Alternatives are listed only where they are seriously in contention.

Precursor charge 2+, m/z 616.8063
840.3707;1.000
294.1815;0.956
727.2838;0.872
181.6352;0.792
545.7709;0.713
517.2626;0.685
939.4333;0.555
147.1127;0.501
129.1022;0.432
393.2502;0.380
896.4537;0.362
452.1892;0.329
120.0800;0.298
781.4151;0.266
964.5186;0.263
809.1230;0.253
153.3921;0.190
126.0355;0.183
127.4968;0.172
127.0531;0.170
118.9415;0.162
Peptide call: AAGHDSGMIVFK, probability 99%
Monoisotopic mass: 1231.6019 Da | Backbone bonds with an ion: 8 of 11 | Precursor neutral mass: 1231.598 Da | Specificity: one end was not made by the enzyme | Residues whose order the peaks leave open: S6-M8
Annotation:
840.3707;1.000 <b9>
294.1815;0.956 <y2>
727.2838;0.872 <b8>
181.6352;0.792 <?>
545.7709;0.713 <y10++>
517.2626;0.685 <y9++>
939.4333;0.555 <b10>
147.1127;0.501 <y1>
129.1022;0.432 <y1-H2O>
393.2502;0.380 <y3>
896.4537;0.362 <y8>
452.1892;0.329 <b5>
120.0800;0.298 <F immonium>
781.4151;0.266 <?>
964.5186;0.263 <?>
809.1230;0.253 <?>
153.3921;0.190 <?>
126.0355;0.183 <?>
127.4968;0.172 <?>
127.0531;0.170 <?>
118.9415;0.162 <?>

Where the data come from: In terms of species, the sample is from Arabidopsis thaliana. Sample details: genotype: DCS2 overexpression (YFP tag); treatment: immunoprecipitation bait DCS2 (YFP tag). The digest was prepared with trypsin. Spectra were recorded on Orbitrap Fusion using HCD fragmentation.